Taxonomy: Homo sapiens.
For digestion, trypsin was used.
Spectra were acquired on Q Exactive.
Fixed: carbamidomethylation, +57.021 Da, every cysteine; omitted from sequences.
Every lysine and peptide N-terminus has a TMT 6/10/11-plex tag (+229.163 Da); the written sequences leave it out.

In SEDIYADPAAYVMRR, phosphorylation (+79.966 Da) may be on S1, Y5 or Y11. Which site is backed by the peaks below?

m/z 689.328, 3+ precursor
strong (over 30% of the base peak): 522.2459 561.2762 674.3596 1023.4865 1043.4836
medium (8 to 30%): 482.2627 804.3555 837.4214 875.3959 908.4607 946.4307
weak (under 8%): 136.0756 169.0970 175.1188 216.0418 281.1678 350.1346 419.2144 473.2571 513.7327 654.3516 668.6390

Y11 accounts for y(8)²⁺ at 522.2459, b(7) at 1023.4865 and y(8) at 1043.4836, which Y5 cannot do. Agreement with y(8)²⁺ at 522.2459, b(4) at 674.3596 and b(7) at 1023.4865 is found for Y11 but not for S1. Site assignment: Y11 (SEDIYADPAAY(ph)VMRR).

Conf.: 99%
Assigned peaks: {"136.0756": "immonium Y", "169.0970": "internal PA", "175.1188": "y(1)", "216.0418": "immonium Y(ph)", "281.1678": "y(4)²⁺", "350.1346": "internal YAD", "513.7327": "y(8)-NH3²⁺", "522.2459": "y(8)²⁺", "561.2762": "b(3)", "674.3596": "b(4)", "804.3555": "y(5)", "837.4214": "b(5)", "875.3959": "y(6)", "908.4607": "b(6)", "946.4307": "y(7)", "1023.4865": "b(7)", "1043.4836": "y(8)"}